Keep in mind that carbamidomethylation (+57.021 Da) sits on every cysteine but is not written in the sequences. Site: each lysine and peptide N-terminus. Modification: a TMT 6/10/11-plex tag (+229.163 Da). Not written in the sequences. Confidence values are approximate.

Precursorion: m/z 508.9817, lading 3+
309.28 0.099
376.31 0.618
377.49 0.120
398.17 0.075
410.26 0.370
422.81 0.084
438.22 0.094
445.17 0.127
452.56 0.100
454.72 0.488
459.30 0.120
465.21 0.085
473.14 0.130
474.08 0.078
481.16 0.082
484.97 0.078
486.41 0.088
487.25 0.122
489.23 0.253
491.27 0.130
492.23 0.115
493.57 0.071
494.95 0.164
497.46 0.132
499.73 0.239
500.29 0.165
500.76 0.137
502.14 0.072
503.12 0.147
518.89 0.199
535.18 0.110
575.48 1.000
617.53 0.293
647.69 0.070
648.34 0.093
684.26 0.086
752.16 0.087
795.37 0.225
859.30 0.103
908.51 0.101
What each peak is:
ion	m/z
y1	376.31
y2	489.23
y3	617.53
y3²⁺	309.28
b3	535.18
b5	795.37
b5²⁺	398.17
b6	908.51
b6²⁺	454.72
b7²⁺	518.89
b8²⁺	575.48
precursor-H2O³⁺	503.12
y1 isotope	377.49
Proposed peptide: TGFPYIQLK
Est. probability: 99%
Formula: C68[13C]8H119N13[15N]2O17 | Matched intensity: 54% | Bonds covered: 5 of 8 | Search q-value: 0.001 | Protein: Riboflavin biosynthesis protein RibD (ribD, P25539) | Residues: 144-152 | Order not shown by the fragments: T1-F3, P4-Y5

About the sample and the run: Sample origin: Escherichia coli. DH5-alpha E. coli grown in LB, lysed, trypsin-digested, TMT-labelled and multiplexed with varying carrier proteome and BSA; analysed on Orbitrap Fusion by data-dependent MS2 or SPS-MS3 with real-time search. Recorded for this sample: strain: DH5-alpha; material: cell lysate digest; medium: LB broth. Proteins were digested with trypsin. Instrument: Orbitrap Fusion, CID. The fragment scans are low resolution (about ±0.5 m/z).